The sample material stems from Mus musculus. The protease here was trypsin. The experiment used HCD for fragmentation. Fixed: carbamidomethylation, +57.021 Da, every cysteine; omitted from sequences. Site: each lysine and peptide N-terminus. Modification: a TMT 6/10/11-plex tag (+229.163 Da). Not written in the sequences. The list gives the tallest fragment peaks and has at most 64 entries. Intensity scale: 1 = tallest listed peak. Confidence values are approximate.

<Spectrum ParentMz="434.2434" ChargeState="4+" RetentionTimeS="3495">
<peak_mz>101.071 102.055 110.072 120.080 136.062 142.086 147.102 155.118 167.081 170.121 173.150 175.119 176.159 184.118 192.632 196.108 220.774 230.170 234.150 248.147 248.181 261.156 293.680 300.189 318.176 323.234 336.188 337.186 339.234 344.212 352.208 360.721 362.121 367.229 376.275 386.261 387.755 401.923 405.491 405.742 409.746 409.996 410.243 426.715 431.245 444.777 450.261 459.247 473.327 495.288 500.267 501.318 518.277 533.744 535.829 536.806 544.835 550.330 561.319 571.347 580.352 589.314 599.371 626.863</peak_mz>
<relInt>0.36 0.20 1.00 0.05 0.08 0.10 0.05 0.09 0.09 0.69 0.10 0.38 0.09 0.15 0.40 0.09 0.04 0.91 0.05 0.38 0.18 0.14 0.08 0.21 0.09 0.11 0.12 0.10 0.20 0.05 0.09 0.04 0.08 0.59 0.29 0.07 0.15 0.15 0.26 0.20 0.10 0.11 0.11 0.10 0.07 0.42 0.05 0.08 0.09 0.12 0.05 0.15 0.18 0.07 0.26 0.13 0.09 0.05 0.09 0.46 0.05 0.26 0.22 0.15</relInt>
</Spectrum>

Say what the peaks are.
175.119 is y1; 323.234 is y3^2+; 387.755 is y4^2+; 444.777 is y5^2+; 501.318 is y6^2+; 367.229 is b1; 184.118 is b1^2+; 495.288 is b2; 248.147 is b2^2+; 535.829 is y7-H3PO4^2+; 571.347 is y8-H3PO4^2+; 318.176 is b4-H3PO4^2+; 339.234 is a1; 409.746 is p-H3PO4^4+; 101.071 is imm. Q; 102.055 is imm. E; 110.072 is imm. H; 230.170 is cleaved tag; 409.996 is p-H3PO4^4+ isotope

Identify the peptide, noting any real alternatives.
HQAS[Phospho]INELKR - firm

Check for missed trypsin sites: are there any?
1 in total, after K9.

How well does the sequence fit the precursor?
m/z (calc) = 434.2421; error = +3.1 ppm.

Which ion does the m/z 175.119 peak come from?
You are looking at y1 at m/z 175.119, which corresponds to the last residue (R), charge 1+.